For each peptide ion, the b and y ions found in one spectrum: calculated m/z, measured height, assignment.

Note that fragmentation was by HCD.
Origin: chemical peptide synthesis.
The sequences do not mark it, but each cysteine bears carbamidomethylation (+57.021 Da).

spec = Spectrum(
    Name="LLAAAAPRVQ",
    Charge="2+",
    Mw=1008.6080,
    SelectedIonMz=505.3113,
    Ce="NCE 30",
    m_z=np.array([147.076, 227.175, 285.672, 298.213, 356.709, 369.250, 440.287, 448.769, 499.299, 511.324, 570.336, 641.373, 712.410, 783.447, 896.531]),
    height=np.array([3, 58, 1, 29, 1, 8, 5, 1, 46, 2, 34, 50, 41, 100, 4]),
    label=["y1", "b2", "y5(2+)", "b3", "y7(2+)", "b4", "b5", "y9(2+)", "y4", "b6", "y5", "y6", "y7", "y8", "y9"]
)

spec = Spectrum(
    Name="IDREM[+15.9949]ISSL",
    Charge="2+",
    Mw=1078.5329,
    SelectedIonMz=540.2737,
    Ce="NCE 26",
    m_z=np.array([132.102, 219.134, 229.118, 306.166, 331.152, 385.219, 387.694, 431.210, 474.726, 661.297, 774.381, 851.429, 861.413, 948.445, 966.456]),
    height=np.array([42, 92, 7, 24, 16, 7, 22, 41, 23, 42, 100, 7, 99, 61, 17]),
    label=["y1", "y2", "b2", "y3", "b5(2+)", "b3", "b6(2+)", "b7(2+)", "b8(2+)", "b5", "b6", "y7", "b7", "b8", "y8"]
)

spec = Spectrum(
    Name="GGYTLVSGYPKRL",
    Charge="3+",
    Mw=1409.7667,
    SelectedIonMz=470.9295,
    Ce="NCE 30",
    m_z=np.array([115.050, 132.102, 257.179, 278.114, 288.203, 338.711, 367.221, 379.161, 410.737, 416.298, 460.272, 513.351, 516.814, 567.338, 648.869, 676.414, 733.436, 820.468, 919.536, 1032.620]),
    height=np.array([13, 6, 17, 14, 4, 4, 10, 11, 60, 4, 100, 64, 72, 87, 12, 9, 30, 87, 38, 3]),
    label=["b2", "y1", "y4(2+)", "b3", "y2", "y5(2+)", "y6(2+)", "b4", "y7(2+)", "y3", "y8(2+)", "y4", "y9(2+)", "y10(2+)", "y11(2+)", "y5", "y6", "y7", "y8", "y9"]
)

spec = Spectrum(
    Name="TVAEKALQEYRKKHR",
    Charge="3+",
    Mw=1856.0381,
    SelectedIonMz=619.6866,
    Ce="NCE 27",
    m_z=np.array([175.119, 201.123, 272.160, 401.203, 444.270, 529.298, 572.820, 600.335, 629.362, 664.881, 728.928, 773.441, 793.450, 828.968, 841.970, 878.502, 970.520]),
    height=np.array([10, 25, 7, 4, 20, 4, 4, 3, 11, 35, 28, 1, 21, 100, 3, 1, 1]),
    label=["y1", "b2", "b3", "b4", "y6(2+)", "b5", "y8(2+)", "b6", "y9(2+)", "y10(2+)", "y11(2+)", "b13(2+)", "y12(2+)", "y13(2+)", "b14(2+)", "y14(2+)", "b9"]
)

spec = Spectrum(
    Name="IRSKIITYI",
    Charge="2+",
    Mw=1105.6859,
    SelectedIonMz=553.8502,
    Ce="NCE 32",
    m_z=np.array([132.102, 270.192, 295.165, 396.213, 406.771, 485.319, 488.303, 497.308, 598.404, 711.488, 812.535, 975.599, 993.609]),
    height=np.array([22, 10, 91, 6, 18, 15, 46, 26, 42, 100, 55, 24, 12]),
    label=["y1", "b2", "y2", "y3", "b7(2+)", "b4", "b8(2+)", "y8(2+)", "b5", "b6", "b7", "b8", "y8"]
)

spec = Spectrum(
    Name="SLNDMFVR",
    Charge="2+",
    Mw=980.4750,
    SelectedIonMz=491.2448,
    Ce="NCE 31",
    m_z=np.array([175.119, 201.123, 274.187, 315.166, 421.256, 430.193, 552.296, 667.323, 781.366, 894.450]),
    height=np.array([14, 25, 6, 2, 16, 3, 30, 23, 100, 1]),
    label=["y1", "b2", "y2", "b3", "y3", "b4", "y4", "y5", "y6", "y7"]
)

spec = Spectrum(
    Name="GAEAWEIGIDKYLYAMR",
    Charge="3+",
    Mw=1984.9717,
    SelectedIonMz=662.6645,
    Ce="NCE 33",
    m_z=np.array([129.066, 175.119, 258.108, 270.634, 306.159, 329.146, 377.197, 472.755, 515.225, 530.268, 540.260, 586.810, 615.321, 644.267, 653.344, 671.863, 736.384, 757.352, 816.407, 829.424, 864.943, 929.464, 944.502, 1059.529, 1172.613, 1229.635, 1342.719, 1471.761]),
    height=np.array([100, 25, 67, 2, 10, 29, 25, 12, 11, 12, 73, 8, 92, 2, 65, 87, 71, 2, 86, 91, 68, 27, 48, 80, 17, 84, 31, 10]),
    label=["b2", "y1", "b3", "y4(2+)", "y2", "b4", "y3", "y7(2+)", "b5", "y8(2+)", "y4", "y9(2+)", "y10(2+)", "b6", "y5", "y11(2+)", "y12(2+)", "b7", "y6", "y13(2+)", "y14(2+)", "y15(2+)", "y7", "y8", "y9", "y10", "y11", "y12"]
)

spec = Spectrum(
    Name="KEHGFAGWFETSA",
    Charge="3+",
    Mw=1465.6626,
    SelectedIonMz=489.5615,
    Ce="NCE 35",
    m_z=np.array([177.087, 198.106, 258.145, 278.135, 300.150, 335.669, 364.180, 395.204, 452.225, 457.219, 530.754, 595.275, 599.294, 645.799, 670.331, 727.352, 913.432, 1015.452, 1060.500, 1189.542]),
    height=np.array([100, 1, 5, 11, 6, 7, 5, 8, 7, 42, 35, 14, 6, 2, 7, 12, 27, 1, 8, 3]),
    label=["y2", "b3(2+)", "b2", "y3", "b5(2+)", "b6(2+)", "b7(2+)", "b3", "b4", "b8(2+)", "b9(2+)", "b10(2+)", "b5", "b11(2+)", "b6", "b7", "b8", "y9", "b9", "b10"]
)

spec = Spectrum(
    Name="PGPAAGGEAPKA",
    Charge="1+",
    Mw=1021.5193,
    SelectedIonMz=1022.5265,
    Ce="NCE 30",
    m_z=np.array([155.081, 252.134, 323.171, 386.240, 637.294, 700.362, 771.400, 868.452, 925.474, 933.479]),
    height=np.array([3, 3, 12, 21, 100, 12, 3, 24, 13, 24]),
    label=["b2", "b3", "b4", "y4", "b8", "y8", "y9", "y10", "y11", "b11"]
)

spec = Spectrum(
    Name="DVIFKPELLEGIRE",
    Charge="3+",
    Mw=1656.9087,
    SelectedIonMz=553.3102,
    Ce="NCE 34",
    m_z=np.array([148.060, 215.103, 304.162, 328.187, 358.701, 417.246, 474.267, 528.290, 592.338, 592.832, 603.310, 665.872, 716.394, 722.414, 829.478, 942.529, 958.520, 1055.573, 1183.668, 1184.656]),
    height=np.array([3, 71, 8, 15, 4, 5, 71, 37, 61, 33, 81, 23, 26, 49, 17, 12, 5, 100, 4, 2]),
    label=["y1", "b2", "y2", "b3", "y6(2+)", "y3", "y4", "y9(2+)", "y10(2+)", "b10(2+)", "y5", "y11(2+)", "y6", "y12(2+)", "y7", "b8", "y8", "y9", "y10", "b10"]
)

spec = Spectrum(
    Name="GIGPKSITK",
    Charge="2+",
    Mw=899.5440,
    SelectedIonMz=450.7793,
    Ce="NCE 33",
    m_z=np.array([147.113, 171.113, 228.134, 248.160, 288.689, 325.187, 337.216, 361.245, 365.727, 422.269, 448.277, 453.282, 540.314, 576.372, 653.398, 673.424, 730.446, 754.446]),
    height=np.array([83, 40, 12, 37, 1, 3, 25, 6, 97, 11, 32, 5, 20, 16, 29, 29, 100, 14]),
    label=["y1", "b2", "b3", "y2", "y5(2+)", "b4", "y6(2+)", "y3", "y7(2+)", "y8(2+)", "y4", "b5", "b6", "y5", "b7", "y6", "y7", "b8"]
)

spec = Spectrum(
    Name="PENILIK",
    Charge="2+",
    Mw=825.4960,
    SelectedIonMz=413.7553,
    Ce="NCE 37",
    m_z=np.array([147.113, 227.103, 260.197, 341.146, 373.281, 454.230, 486.365, 567.314, 600.408, 729.451]),
    height=np.array([47, 30, 22, 100, 13, 45, 4, 4, 5, 8]),
    label=["y1", "b2", "y2", "b3", "y3", "b4", "y4", "b5", "y5", "y6"]
)

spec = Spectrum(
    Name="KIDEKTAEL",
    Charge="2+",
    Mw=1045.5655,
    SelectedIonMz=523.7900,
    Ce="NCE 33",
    m_z=np.array([132.102, 242.186, 261.145, 332.182, 357.213, 358.203, 393.721, 433.229, 458.243, 486.256, 561.324, 614.351, 690.367, 715.398, 786.436, 805.394, 915.478, 918.478]),
    height=np.array([27, 16, 11, 5, 20, 5, 9, 5, 36, 30, 20, 25, 30, 9, 20, 100, 16, 48]),
    label=["y1", "b2", "y2", "y3", "b3", "b6(2+)", "b7(2+)", "y4", "b8(2+)", "b4", "y5", "b5", "y6", "b6", "b7", "y7", "b8", "y8"]
)